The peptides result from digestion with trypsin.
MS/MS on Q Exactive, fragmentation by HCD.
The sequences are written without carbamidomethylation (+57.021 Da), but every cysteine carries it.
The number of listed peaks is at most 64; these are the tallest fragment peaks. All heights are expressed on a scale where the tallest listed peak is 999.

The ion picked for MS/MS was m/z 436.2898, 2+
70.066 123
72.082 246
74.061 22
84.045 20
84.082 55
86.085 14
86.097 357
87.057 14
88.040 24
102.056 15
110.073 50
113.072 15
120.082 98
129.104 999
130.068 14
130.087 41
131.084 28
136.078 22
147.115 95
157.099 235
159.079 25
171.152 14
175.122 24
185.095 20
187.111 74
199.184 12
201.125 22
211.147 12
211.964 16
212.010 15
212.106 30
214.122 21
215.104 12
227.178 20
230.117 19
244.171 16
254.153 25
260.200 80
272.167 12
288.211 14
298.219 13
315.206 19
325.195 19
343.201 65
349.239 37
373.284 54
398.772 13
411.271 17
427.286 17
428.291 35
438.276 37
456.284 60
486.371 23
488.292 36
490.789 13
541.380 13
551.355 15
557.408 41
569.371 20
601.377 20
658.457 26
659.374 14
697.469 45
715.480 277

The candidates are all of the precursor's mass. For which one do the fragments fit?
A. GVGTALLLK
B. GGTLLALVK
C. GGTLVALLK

Candidate A, GVGTALLLK. Matched b and y ions by option: 9 for A, 1 for B and 3 for C.

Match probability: 99%
Explained peaks: 72.082 immonium V; 74.061 immonium T; 84.082 immonium K-NH3; 86.097 immonium L/I; 129.104 a2; 130.087 y1-NH3; 131.084 internal GT-CO; 147.115 y1; 157.099 b2; 159.079 internal GT; 199.184 internal LL-CO; 212.106 internal GTA-H2O; 214.122 b3; 227.178 internal LL; 230.117 internal GTA; 260.200 y2; 343.201 internal GTAL; 349.239 y7-H2O++; 373.284 y3; 398.772 y8-H2O++; 427.286 precursor-H2O++; 486.371 y4; 557.408 y5; 658.457 y6; 697.469 y7-H2O; 715.480 y7